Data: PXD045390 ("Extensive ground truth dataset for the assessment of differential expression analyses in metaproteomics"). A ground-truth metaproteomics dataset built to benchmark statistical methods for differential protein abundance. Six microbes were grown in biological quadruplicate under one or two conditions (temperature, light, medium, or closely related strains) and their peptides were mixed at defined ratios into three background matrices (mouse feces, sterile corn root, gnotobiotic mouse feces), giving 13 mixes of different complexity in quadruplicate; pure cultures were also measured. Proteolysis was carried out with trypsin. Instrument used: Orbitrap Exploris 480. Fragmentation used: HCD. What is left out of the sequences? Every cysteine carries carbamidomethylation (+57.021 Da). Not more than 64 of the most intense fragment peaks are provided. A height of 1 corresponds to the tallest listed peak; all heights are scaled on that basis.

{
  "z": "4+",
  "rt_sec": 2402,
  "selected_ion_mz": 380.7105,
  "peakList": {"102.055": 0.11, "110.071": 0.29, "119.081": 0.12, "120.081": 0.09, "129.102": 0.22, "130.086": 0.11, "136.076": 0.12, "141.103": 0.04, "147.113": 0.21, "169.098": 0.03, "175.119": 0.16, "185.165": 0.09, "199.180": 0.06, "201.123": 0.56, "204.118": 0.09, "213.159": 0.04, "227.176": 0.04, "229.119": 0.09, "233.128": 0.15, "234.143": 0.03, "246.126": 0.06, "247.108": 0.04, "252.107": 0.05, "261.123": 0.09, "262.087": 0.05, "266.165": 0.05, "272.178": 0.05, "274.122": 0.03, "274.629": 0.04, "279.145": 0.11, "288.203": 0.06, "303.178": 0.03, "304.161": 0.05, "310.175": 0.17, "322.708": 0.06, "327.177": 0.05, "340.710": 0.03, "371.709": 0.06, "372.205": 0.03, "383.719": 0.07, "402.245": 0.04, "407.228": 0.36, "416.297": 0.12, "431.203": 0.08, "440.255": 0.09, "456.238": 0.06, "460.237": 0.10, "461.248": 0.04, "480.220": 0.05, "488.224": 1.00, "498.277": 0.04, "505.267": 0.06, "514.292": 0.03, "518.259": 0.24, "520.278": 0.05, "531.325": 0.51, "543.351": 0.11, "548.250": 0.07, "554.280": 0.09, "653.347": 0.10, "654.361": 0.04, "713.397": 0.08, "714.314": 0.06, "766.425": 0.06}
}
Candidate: INHSTSSIHPIVSK (0.55)
Marked peaks: imm(H) (110.071), y1-H2O (129.102), y1-NH3 (130.086), y1 (147.113), y2 (234.143), y5(2+) (272.178), y6(2+) (340.710), y5 (543.351)